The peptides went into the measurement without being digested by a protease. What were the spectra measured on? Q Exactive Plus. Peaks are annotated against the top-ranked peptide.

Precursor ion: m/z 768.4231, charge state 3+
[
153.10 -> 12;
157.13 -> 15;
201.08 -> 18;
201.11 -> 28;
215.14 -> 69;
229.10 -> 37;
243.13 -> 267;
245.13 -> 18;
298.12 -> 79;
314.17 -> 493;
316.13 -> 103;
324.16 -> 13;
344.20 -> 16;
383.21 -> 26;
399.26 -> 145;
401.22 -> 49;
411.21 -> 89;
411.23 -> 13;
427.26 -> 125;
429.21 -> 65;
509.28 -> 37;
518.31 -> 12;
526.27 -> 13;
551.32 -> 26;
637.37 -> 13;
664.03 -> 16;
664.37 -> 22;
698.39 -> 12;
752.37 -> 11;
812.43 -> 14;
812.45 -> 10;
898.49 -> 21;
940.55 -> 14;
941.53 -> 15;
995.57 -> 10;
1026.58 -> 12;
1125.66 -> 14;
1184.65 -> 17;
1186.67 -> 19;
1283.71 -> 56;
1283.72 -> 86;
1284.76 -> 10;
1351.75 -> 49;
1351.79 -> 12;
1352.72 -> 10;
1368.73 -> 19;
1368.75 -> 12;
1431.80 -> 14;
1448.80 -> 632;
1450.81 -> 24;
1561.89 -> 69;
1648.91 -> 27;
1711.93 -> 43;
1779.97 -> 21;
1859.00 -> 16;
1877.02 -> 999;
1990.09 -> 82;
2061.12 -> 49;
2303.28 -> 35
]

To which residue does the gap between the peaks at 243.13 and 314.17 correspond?
The gap comes to 71.04. The residue that fits is alanine (A), residue mass 71.04.

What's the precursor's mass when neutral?
2302.247 Da, from (m/z − 1.00728) × 3.

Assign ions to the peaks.
509.28 [y4], 637.37 [y5], 898.49 [y7], 1026.58 [y8], 1125.66 [y9], 1351.75 [y11], 1448.80 [y12], 1561.89 [y13], 1648.91 [y14], 1779.97 [y15], 1877.02 [y16], 1990.09 [y17], 664.03 [y17+++], 2061.12 [y18], 243.13 [b2], 314.17 [b3], 427.26 [b4], 1431.80 [y12-NH3], 1859.00 [y16-H2O], 215.14 [a2], 399.26 [a4], 201.11 [int PM-CO], 229.10 [int PM], 245.13 [int PF], 298.12 [int PMS-H2O], 316.13 [int PMS], 324.16 [int PPE], 344.20 [int PFV], 411.23 [int EAIP], 518.31 [int KFNK], 551.32 [int PPEVK], 698.39 [int PPEVKF], 664.37 [y17+++ M+1]

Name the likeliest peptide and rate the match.
LEAIPMSIPPEVKFNKPFVF
Match probability: 99%